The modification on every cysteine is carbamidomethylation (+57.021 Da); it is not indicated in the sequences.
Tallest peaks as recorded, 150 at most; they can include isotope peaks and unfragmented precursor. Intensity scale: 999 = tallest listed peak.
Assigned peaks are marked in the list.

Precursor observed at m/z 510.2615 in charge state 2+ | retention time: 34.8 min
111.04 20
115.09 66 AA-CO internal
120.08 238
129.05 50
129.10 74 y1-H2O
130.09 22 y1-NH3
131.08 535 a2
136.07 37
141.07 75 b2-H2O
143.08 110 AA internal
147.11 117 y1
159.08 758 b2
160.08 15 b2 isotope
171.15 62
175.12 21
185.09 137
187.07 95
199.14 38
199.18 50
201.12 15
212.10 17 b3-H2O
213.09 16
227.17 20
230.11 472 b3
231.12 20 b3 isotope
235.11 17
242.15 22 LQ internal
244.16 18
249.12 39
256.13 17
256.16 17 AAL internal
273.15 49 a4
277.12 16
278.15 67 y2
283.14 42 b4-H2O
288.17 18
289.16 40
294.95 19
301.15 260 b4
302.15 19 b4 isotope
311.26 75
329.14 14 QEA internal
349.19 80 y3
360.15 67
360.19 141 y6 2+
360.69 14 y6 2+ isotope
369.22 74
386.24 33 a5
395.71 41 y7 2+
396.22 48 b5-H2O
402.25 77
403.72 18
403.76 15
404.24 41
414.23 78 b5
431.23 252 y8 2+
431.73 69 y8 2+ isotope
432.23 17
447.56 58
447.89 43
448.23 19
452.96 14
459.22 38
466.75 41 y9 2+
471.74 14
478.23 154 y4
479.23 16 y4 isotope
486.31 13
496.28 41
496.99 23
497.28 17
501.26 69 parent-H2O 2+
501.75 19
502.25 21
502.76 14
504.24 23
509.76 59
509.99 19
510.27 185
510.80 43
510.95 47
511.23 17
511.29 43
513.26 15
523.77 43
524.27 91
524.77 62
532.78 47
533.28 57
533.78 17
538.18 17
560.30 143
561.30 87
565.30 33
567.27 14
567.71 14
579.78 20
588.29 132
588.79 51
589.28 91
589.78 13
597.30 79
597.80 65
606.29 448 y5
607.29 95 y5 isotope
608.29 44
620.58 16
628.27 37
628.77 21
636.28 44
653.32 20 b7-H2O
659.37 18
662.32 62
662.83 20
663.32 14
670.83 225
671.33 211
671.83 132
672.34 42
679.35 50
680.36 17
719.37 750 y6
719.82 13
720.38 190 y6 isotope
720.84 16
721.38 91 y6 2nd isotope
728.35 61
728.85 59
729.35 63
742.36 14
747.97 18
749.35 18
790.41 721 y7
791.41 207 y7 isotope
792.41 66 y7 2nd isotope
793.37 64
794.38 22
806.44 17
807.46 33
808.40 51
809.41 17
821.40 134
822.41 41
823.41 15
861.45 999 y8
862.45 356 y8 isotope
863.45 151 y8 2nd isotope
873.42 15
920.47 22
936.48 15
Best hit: SAAALQEAMK (firm)
Molecular formula: C42H74N12O15S | Calculated monoisotopic mass: 1018.5117 Da | Bond coverage: 9 of 9 | From protein: F-BAR domain only protein 1 (FCHO1, O14526) | Location: 272-281 | Observed mass: 1018.508 Da | Residues the ladder does not order: none

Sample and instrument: The sample under study is from Homo sapiens. Acquired with HCD fragmentation.